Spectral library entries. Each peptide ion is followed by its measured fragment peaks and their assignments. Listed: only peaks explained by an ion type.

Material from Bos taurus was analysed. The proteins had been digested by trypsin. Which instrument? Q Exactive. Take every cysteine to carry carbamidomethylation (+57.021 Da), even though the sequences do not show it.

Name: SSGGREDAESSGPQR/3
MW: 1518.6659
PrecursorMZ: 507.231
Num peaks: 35
101.07 5 immonium Q
102.06 64 immonium E
147.08 82 a2
155.08 4 int. GP
157.06 5 b2-H2O
157.11 4 y1-H2O
175.07 57 b2
175.12 26 y1
200.62 16 y3^2
201.09 6 int. AE
214.08 14 b3-H2O
226.12 5 int. PQ
229.13 5 y4^2
303.18 7 y2
383.21 6 y3-NH3
400.23 56 y3
436.18 5 b9-H2O^2
440.23 4 y4-NH3
445.22 4 b5
457.25 88 y4
544.29 84 y5
631.32 100 y6
644.80 7 y12^2
664.30 20 y13-H2O^2
673.31 69 y13^2
689.29 22 b7
707.82 4 y14-H2O^2
716.83 35 y14^2
742.35 6 y7-H2O
760.33 57 b8
760.36 13 y7
871.36 5 b9-H2O
889.37 44 b9
976.40 5 b10
1120.45 4 b12
Reliability: 99%

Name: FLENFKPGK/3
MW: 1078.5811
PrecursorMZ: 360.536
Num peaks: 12
102.06 2 immonium E
120.08 100 immonium F
129.10 30 y1-H2O
130.09 17 y1-NH3
147.11 13 y1
204.14 3 y2
233.17 8 a2
301.19 14 y3
429.28 2 y4
576.35 1 y5
690.40 3 y6
819.44 4 y7
Reliability: 99%

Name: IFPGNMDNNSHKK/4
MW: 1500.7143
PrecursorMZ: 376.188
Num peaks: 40
104.05 51 immonium M
110.07 21 immonium H
120.08 100 immonium F
127.09 8 int. PG-CO
129.10 37 y1-H2O
130.09 20 y1-NH3
147.11 27 y1
155.08 35 int. PG
225.10 10 int. SH
230.08 12 int. DN
233.17 83 a2
257.20 6 y2-H2O
261.16 41 b2
266.16 16 int. HK
269.13 66 int. PGN
275.21 22 y2
298.66 5 y5-NH3^2
302.15 8 int. FPG
307.18 7 y5^2
353.19 6 int. SHK
355.68 18 y6-NH3^2
358.21 7 b3
364.20 44 y6^2
387.24 7 a4
412.27 13 y3
412.71 11 y7-H2O^2
413.20 18 y7-NH3^2
415.24 10 b4
421.71 72 y7^2
487.23 15 y8^2
499.30 20 y4
501.28 8 a5
512.25 6 b5-NH3
529.28 8 b5
564.25 13 y10-NH3^2
572.76 6 y10^2
596.32 10 y5-NH3
613.34 21 y5
727.39 11 y6
842.42 12 y7
Reliability: 99%

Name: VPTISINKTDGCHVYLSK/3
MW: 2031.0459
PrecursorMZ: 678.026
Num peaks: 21
110.07 27 immonium H
129.10 70 y1-H2O
130.09 25 y1-NH3
136.08 61 immonium Y
147.11 56 y1
169.13 67 a2
197.13 56 b2
234.15 57 y2
298.18 35 b3
347.23 28 y3
482.24 42 y8^2
510.29 51 y4
645.00 100 y17^3
746.42 30 y6
811.41 78 y14^2
867.95 51 y15^2
868.45 65 y15^2 isotope
918.47 96 y16^2
963.47 23 y8
967.00 33 y17^2
1179.55 36 y10
Reliability: 99%